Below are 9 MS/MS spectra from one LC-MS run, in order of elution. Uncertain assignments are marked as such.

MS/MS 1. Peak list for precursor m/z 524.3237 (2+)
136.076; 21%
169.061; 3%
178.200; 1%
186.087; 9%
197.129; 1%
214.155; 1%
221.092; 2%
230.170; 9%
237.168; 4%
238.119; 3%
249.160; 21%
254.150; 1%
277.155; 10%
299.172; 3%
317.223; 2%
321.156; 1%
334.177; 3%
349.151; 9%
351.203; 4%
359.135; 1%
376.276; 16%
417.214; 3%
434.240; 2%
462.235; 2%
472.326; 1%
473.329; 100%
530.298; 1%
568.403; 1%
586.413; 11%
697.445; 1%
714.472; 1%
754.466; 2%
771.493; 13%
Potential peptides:
- AGLYGLPK[TMT6plex] [about even, 45%]
- anything else [about even, 55%]
Neutral mass: 1046.633 Da
Fragment matches: Y immonium at 136.076; a3 at 214.155; int. YG at 221.092; cleaved tag at 230.170; int. LY-CO at 249.160; int. LY at 277.155; int. GLY at 334.177; y1 at 376.276; a5 at 434.240; b5 at 462.235; y2 at 473.329; y3-H2O at 568.403; y3 at 586.413

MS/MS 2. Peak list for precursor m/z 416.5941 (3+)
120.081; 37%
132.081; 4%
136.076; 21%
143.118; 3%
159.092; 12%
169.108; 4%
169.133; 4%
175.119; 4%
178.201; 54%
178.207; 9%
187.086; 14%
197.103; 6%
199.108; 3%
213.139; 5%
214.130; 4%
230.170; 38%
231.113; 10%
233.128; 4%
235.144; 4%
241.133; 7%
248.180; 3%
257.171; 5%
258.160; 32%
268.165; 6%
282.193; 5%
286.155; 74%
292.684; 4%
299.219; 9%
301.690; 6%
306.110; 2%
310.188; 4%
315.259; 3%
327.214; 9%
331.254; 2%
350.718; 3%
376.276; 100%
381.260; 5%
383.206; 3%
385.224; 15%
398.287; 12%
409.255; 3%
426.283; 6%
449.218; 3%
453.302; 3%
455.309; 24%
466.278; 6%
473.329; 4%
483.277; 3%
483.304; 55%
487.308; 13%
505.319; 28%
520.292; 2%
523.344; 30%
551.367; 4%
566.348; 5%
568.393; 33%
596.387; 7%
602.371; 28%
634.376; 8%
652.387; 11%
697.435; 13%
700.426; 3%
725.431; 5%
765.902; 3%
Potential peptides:
- RGLVGIEFK[TMT6plex] [almost certain, 99%]
PTMs: a TMT 6/10/11-plex tag on K9; Chemical formula: C55[13C]4H99N14[15N]O14; Matched intensity: 49%; Neutral mass: 1246.760 Da
Fragment matches: F immonium at 120.081; b2-NH3 at 197.103; b2 at 214.130; cleaved tag at 230.170; a3 at 299.219; b3-NH3 at 310.188; b3 at 327.214; y1 at 376.276; a4 at 398.287; b4-NH3 at 409.255; b4 at 426.283; a5 at 455.309; b5-NH3 at 466.278; b5 at 483.304; y2 at 523.344; a6 at 568.393; b6 at 596.387; y3-H2O at 634.376; y3 at 652.387; a7 at 697.435; b7 at 725.431

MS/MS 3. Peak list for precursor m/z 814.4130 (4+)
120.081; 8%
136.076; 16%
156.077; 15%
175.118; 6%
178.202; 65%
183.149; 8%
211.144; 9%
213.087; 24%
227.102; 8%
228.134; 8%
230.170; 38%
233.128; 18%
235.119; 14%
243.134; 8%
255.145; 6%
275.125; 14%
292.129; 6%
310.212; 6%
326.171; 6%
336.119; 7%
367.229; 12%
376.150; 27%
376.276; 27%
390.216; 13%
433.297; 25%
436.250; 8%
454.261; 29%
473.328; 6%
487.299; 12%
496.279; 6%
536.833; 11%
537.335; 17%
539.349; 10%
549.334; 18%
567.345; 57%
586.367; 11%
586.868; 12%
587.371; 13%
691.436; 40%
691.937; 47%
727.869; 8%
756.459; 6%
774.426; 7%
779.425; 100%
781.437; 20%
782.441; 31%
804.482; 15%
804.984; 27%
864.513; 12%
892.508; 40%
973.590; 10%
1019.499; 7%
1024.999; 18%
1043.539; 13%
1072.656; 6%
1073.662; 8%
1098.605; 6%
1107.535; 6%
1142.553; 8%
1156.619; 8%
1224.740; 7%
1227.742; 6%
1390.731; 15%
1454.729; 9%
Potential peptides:
- [TMT6plex]-HSLPDLPYDYGALEPHINAQIM[Oxidation]QLHH [highly likely, 90%]
PTMs: a TMT 6/10/11-plex tag on the N-terminus and oxidation on M22; Chemical formula: C144[13C]4H221N38[15N]O42S; Matched intensity: 45%; Neutral mass: 3253.623 Da; Cleavage: one end was not made by the enzyme
Fragment matches: y3^3 at 136.076; y1 at 156.077; cleaved tag at 230.170; y2-H2O at 275.125; int. YGA at 292.129; int. LPD at 326.171; int. DYG at 336.119; b1 at 367.229; int. PYD at 376.150; b5^2 at 390.216; b2-H2O at 436.250; b2 at 454.261; a3 at 539.349; b3-H2O at 549.334; b3 at 567.345; y12^2 at 727.869; b5 at 779.425; a6 at 864.513; b6 at 892.508; y9-CH4SO at 1043.539; y9 at 1107.535; y10-CH4SO at 1156.619; y12-CH4SO at 1390.731; y12 at 1454.729

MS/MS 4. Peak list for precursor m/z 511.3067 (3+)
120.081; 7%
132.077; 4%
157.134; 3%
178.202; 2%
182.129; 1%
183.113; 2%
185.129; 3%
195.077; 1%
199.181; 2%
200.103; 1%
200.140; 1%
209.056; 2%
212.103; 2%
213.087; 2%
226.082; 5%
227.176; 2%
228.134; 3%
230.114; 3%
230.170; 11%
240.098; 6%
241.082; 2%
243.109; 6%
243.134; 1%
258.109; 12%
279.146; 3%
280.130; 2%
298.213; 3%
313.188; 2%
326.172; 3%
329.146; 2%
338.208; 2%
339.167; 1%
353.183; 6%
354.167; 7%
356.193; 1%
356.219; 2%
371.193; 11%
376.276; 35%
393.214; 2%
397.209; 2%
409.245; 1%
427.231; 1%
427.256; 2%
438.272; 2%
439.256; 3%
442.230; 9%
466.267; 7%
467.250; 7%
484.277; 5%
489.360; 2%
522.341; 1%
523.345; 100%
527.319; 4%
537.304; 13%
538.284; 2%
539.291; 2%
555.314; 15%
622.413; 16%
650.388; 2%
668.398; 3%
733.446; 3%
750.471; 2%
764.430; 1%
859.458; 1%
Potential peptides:
- QEILAINQVFK[TMT6plex] [almost certain, 99%]
PTMs: a TMT 6/10/11-plex tag on K11; Chemical formula: C68[13C]4H119N16[15N]O19; Matched intensity: 84%; Neutral mass: 1530.898 Da
Fragment matches: F immonium at 120.081; int. LA-CO at 157.134; int. LA at 185.129; int. IL-CO at 199.181; int. IN-CO at 200.140; int. IL at 227.176; int. IN at 228.134; a2 at 230.114; cleaved tag at 230.170; b2-H2O at 240.098; b2-NH3 at 241.082; int. NQ at 243.109; int. EI at 243.134; b2 at 258.109; int. ILA at 298.213; int. EIL-H2O at 338.208; b3-H2O at 353.183; b3-NH3 at 354.167; int. INQ at 356.193; int. EIL at 356.219; b3 at 371.193; y1 at 376.276; int. AINQ at 427.231; int. EILA at 427.256; b4-H2O at 466.267; b4-NH3 at 467.250; b4 at 484.277; y2 at 523.345; a5 at 527.319; b5-H2O at 537.304; b5-NH3 at 538.284; b5 at 555.314; y3 at 622.413; b6-H2O at 650.388; b6 at 668.398; y4-NH3 at 733.446; y4 at 750.471; b7-H2O at 764.430

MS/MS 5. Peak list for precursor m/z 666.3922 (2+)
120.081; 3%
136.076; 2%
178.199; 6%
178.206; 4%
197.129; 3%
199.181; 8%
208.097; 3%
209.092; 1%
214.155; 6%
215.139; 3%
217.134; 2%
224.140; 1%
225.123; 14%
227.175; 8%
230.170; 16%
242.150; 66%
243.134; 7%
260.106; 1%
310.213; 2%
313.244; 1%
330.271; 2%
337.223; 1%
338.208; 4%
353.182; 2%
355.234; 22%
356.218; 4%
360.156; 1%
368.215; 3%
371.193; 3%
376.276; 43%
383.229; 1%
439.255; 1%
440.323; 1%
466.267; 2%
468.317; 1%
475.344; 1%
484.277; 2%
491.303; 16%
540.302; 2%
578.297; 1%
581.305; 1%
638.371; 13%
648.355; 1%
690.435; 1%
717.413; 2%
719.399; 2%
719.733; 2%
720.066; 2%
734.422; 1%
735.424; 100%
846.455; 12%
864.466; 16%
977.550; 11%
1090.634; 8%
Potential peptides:
- LQLLEPFDK[TMT6plex] [almost certain, 99%]
PTMs: a TMT 6/10/11-plex tag on K9; Chemical formula: C60[13C]4H103N12[15N]O17; Matched intensity: 88%; Neutral mass: 1330.770 Da
Fragment matches: F immonium at 120.081; int. LL-CO at 199.181; a2 at 214.155; int. LE-CO at 215.139; b2-H2O at 224.140; b2-NH3 at 225.123; int. LL at 227.175; cleaved tag at 230.170; b2 at 242.150; int. LE at 243.134; b3-H2O at 337.223; b3-NH3 at 338.208; b3 at 355.234; int. LLE at 356.218; int. PFD at 360.156; y4^2 at 368.215; y1 at 376.276; a4 at 440.323; b4 at 468.317; int. QLLE at 484.277; y2 at 491.303; y3 at 638.371; y4-H2O at 717.413; y4 at 735.424; y5-H2O at 846.455; y5 at 864.466; y6 at 977.550; y7 at 1090.634

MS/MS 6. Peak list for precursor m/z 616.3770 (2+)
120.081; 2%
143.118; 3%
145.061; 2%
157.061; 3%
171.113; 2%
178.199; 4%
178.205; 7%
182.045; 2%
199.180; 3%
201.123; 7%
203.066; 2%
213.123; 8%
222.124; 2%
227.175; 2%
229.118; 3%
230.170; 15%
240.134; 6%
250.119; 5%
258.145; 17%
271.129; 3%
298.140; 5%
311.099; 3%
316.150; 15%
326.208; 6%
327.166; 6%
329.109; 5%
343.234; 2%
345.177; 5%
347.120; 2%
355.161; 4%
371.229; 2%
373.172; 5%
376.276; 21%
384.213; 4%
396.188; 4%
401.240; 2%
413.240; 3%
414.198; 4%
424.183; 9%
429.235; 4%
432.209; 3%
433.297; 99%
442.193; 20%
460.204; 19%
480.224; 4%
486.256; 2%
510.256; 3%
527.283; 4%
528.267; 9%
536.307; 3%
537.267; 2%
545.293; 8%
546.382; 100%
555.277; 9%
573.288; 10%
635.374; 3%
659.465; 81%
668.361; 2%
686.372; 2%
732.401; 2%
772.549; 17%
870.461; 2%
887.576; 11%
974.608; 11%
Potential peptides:
- SGLSDIILGK[TMT6plex] [almost certain, 99%]
PTMs: a TMT 6/10/11-plex tag on K10; Chemical formula: C52[13C]4H99N12[15N]O17; Matched intensity: 81%; Neutral mass: 1230.739 Da
Fragment matches: int. GL-CO at 143.118; b2 at 145.061; int. GL at 171.113; int. II-CO at 199.180; int. LS at 201.123; int. SD at 203.066; int. II at 227.175; int. DI at 229.118; cleaved tag at 230.170; b3-H2O at 240.134; b3 at 258.145; int. LSD-H2O at 298.140; int. LSD at 316.150; b4-H2O at 327.166; b4 at 345.177; int. GLSD at 373.172; y1 at 376.276; int. LSDI at 429.235; a5 at 432.209; y2 at 433.297; b5-H2O at 442.193; b5 at 460.204; a6 at 545.293; y3 at 546.382; b6-H2O at 555.277; b6 at 573.288; y4 at 659.465; b7-H2O at 668.361; b7 at 686.372; y5 at 772.549; y6 at 887.576; y7 at 974.608

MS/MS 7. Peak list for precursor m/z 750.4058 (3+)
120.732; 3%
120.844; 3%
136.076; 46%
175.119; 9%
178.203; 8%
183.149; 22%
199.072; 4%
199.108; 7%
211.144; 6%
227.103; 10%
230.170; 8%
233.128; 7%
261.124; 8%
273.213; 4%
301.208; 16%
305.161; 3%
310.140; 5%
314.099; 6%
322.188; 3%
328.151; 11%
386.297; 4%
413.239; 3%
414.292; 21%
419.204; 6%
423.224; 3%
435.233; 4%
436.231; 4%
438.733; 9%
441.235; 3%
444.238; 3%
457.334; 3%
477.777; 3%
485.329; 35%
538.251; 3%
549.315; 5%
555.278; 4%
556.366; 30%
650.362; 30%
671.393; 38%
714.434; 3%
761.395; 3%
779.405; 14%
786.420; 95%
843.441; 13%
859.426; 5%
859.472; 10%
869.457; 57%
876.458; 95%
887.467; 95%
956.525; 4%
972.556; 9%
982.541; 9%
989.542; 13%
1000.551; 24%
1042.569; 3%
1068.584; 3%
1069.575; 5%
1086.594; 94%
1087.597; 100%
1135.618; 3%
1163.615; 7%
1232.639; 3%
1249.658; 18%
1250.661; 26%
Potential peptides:
- [TMT6plex]-ALAADDTIYPLPETLNFR [almost certain, 99%]
PTMs: a TMT 6/10/11-plex tag on the N-terminus; Chemical formula: C100[13C]4H162N23[15N]O31; Matched intensity: 94%; Neutral mass: 2248.196 Da; Cleavage: one end was not made by the enzyme
Fragment matches: Y immonium at 136.076; y1 at 175.119; int. PL-CO at 183.149; int. PE-CO at 199.108; int. PL at 211.144; int. PE at 227.103; cleaved tag at 230.170; int. YP-CO at 233.128; int. YP at 261.124; a1 at 273.213; b1 at 301.208; y2-NH3 at 305.161; int. PET-H2O at 310.140; y2 at 322.188; int. PET at 328.151; a2 at 386.297; b2 at 414.292; y3-NH3 at 419.204; y3 at 436.231; y7^2 at 438.733; int. LPET at 441.235; a3 at 457.334; b3 at 485.329; y4 at 549.315; int. PETLN at 555.278; b4 at 556.366; y5 at 650.362; b5 at 671.393; y6-H2O at 761.395; y6 at 779.405; b6 at 786.420; y7-NH3 at 859.426; a7 at 859.472; b7-H2O at 869.457; y7 at 876.458; b7 at 887.467; a8 at 972.556; b8-H2O at 982.541; y8 at 989.542; b8 at 1000.551; y9-H2O at 1068.584; y9-NH3 at 1069.575; y9 at 1086.594; y9 M+1 at 1087.597; a9 at 1135.618; b9 at 1163.615; y10-NH3 at 1232.639; y10 at 1249.658; y10 M+1 at 1250.661

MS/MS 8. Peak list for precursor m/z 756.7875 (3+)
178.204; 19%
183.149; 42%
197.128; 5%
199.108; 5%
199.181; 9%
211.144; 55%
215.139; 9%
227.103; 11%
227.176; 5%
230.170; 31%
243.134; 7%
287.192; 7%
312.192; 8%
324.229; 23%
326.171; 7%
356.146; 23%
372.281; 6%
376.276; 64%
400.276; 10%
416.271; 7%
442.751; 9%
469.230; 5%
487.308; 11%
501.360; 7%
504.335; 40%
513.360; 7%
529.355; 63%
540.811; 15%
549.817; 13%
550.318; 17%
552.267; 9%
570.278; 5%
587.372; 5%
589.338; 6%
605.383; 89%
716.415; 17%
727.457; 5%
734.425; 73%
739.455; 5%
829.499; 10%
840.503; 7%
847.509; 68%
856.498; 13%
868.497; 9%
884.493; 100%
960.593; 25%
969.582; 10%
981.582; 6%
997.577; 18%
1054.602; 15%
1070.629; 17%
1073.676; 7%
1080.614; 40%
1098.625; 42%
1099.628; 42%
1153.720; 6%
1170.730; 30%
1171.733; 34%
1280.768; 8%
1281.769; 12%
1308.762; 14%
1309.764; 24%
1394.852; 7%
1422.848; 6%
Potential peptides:
- [TMT6plex]-GLLP[Oxidation]EELTPLILETQK[TMT6plex] [less likely, 35%]
- anything else [more likely than not, 65%]
Neutral mass: 2267.341 Da
Fragment matches: int. PL-CO at 183.149; int. LT-H2O at 197.128; int. TP at 199.108; int. LL-CO at 199.181; int. PL at 211.144; int. LT at 215.139; int. LL at 227.176; cleaved tag at 230.170; int. EL at 243.134; b1 at 287.192; int. LTP at 312.192; int. PLI at 324.229; a2 at 372.281; y1 at 376.276; b2 at 400.276; y2-NH3 at 487.308; y2 at 504.335; b3 at 513.360; y3-H2O at 587.372; y3 at 605.383; y4-H2O at 716.415; y4 at 734.425; y5-H2O at 829.499; y5 at 847.509; a6 at 856.498; b6 at 884.493; y6 at 960.593; a7 at 969.582; b7 at 997.577; a8 at 1070.629; y7 at 1073.676; b8-H2O at 1080.614; b8 at 1098.625; b8 M+1 at 1099.628; y8 at 1170.730; y8 M+1 at 1171.733; a10 at 1280.768; a10 M+1 at 1281.769; b10 at 1308.762

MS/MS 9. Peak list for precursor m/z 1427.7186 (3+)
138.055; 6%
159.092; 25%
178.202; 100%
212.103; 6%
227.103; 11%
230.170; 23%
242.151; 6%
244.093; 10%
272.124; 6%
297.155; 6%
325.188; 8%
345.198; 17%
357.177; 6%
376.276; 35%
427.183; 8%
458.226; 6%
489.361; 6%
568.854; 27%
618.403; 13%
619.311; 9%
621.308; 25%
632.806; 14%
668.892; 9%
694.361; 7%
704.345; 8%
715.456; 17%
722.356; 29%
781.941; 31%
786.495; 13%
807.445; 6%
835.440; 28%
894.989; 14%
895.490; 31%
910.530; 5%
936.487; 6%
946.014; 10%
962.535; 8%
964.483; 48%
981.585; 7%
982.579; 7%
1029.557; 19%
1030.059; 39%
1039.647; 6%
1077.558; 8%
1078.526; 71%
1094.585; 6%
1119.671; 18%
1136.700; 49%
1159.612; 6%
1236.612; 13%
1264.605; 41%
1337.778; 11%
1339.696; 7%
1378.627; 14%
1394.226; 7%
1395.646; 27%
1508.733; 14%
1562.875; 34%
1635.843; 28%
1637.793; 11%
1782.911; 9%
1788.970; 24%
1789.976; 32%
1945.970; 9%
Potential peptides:
- [TMT6plex]-DFETLENWMLQTLNEEPATPEPEAEPPRAPELK[TMT6plex] isolated at M+1 [about even, 50%]
- [TMT6plex]-DFETLENWMLQTLN[Deamidated]EEPATPEPEAEPPRAPELK[TMT6plex] [less likely, 30%]
- [TMT6plex]-DFETLENWMLQ[Deamidated]TLNEEPATPEPEAEPPRAPELK[TMT6plex] [less likely, 20%]
Either deamidation, or the instrument picked a heavier isotope.
Neutral mass: 4280.134 Da (M+1 peak)
Fragment matches, taking the likeliest candidate: W immonium at 159.092; int. EP at 227.103; cleaved tag at 230.170; int. LQ at 242.151; int. EN at 244.093; b1 at 345.198; int. LEN at 357.177; y1 at 376.276; int. EEPA at 427.183; int. TLEN at 458.226; y2 at 489.361; y8^2 at 568.854; y3 at 618.403; b3 at 621.308; y10^2 at 668.892; a4 at 694.361; b4-H2O at 704.345; y4 at 715.456; b4 at 722.356; y12^2 at 781.941; y5 at 786.495; a5 at 807.445; b5 at 835.440; y14^2 at 894.989; y14^2 M+1 at 895.490; a6 at 936.487; b6 at 964.483; y17^2 at 1029.557; y17^2 M+1 at 1030.059; y7 at 1039.647; b7 at 1078.526; y8-NH3 at 1119.671; y8 at 1136.700; a8 at 1236.612; b8 at 1264.605; b9-NH3 at 1378.627; b9 at 1395.646; b10 at 1508.733; y12 at 1562.875; y14 at 1788.970; y14 M+1 at 1789.976

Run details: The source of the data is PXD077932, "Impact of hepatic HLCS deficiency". Organism: Mus musculus. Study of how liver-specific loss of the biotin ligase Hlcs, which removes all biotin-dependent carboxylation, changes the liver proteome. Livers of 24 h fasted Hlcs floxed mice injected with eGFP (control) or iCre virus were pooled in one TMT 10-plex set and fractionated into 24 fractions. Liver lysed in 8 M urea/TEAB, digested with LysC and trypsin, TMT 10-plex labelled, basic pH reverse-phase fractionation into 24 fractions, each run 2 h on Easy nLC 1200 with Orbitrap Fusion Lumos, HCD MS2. Sample details: run type: fraction series; material: liver; genotype: Hlcs floxed; time: 24 h fasted; tmt mix: eGFP-injected control and iCre-injected Hlcs liver knockout; fraction: 3. Digestion was done with trypsin. These are HCD spectra acquired on Orbitrap Fusion Lumos.